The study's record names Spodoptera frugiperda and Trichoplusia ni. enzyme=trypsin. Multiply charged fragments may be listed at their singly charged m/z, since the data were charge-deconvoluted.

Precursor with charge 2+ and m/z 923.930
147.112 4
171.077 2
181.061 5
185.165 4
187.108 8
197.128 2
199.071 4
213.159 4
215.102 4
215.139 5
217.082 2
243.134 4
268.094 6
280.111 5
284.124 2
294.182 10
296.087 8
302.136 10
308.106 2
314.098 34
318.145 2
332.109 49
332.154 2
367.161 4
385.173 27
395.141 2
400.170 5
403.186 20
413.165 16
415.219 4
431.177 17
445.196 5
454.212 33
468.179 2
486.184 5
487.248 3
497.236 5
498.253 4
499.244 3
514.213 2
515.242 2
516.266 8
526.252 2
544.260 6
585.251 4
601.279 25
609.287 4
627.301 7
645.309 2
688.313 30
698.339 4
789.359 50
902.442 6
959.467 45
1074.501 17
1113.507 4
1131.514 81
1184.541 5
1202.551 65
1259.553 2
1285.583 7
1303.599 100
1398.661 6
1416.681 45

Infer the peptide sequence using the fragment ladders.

The precursor has m/z 923.930 and charge 2+, which gives a neutral mass of 1845.845 Da.

Starting from water plus a proton (19.018), the y series reads from the C-terminus:
y1 147.112: +128.094 = K
y2 294.182: +147.070 = F
y3 454.212: +160.030 = C(+57.02)
y4 601.279: +147.067 = F
y5 688.313: +87.034 = S
y6 789.359: +101.046 = T
y7 902.442: +113.083 = L/I
y8 959.467: +57.025 = G
y9 1074.501: +115.034 = D
y10 1131.514: +57.013 = G
y11 1202.551: +71.037 = A
y12 1303.599: +101.048 = T
y13 1416.681: +113.082 = L/I
From the last y ion to the intact peptide (MH+): 430.17 = an unassigned stretch

b series, read from the N-terminus, beginning at a proton (1.007):
b2 217.082: +216.075 = a gap that could be D + T, or E + S
b3 332.109: +115.027 = D
b4 431.177: +99.068 = V
b5 544.260: +113.083 = L/I
b6 645.309: +101.049 = T

Reading, N- to C-terminus: [216.075]DVLTAGDGLTSFC(cam)FK (unresolved stretches are given as masses). Read L as L or I.

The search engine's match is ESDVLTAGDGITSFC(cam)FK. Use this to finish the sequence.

216.075 Da is ES, whose residues add up to 216.075.
Calculated mass 1845.845 Da; observed 1845.845 Da.

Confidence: 99%
Peak annotations: y1 147.112 | int. VL-CO 185.165 | int. DV-CO 187.108 | int. LT-H2O 197.128 | b2-H2O 199.071 | int. VL 213.159 | int. DV 215.102 | int. LT 215.139 | b2 217.082 | int. FC(cam)-CO 280.111 | int. SDV-H2O 284.124 | y2 294.182 | int. SDV 302.136 | int. FC(cam) 308.106 | b3-H2O 314.098 | b3 332.109 | int. SFC(cam) 395.141 | a4 403.186 | b4-H2O 413.165 | int. SDVL 415.219 | b4 431.177 | y3 454.212 | a5 516.266 | b5-H2O 526.252 | b5 544.260 | y4 601.279 | b6-H2O 627.301 | b6 645.309 | y5 688.313 | b7-H2O 698.339 | y6 789.359 | y7 902.442 | y8 959.467 | y9 1074.501 | y10-H2O 1113.507 | y10 1131.514 | y11-H2O 1184.541 | y11 1202.551 | y12-H2O 1285.583 | y12 1303.599 | y13-H2O 1398.661 | y13 1416.681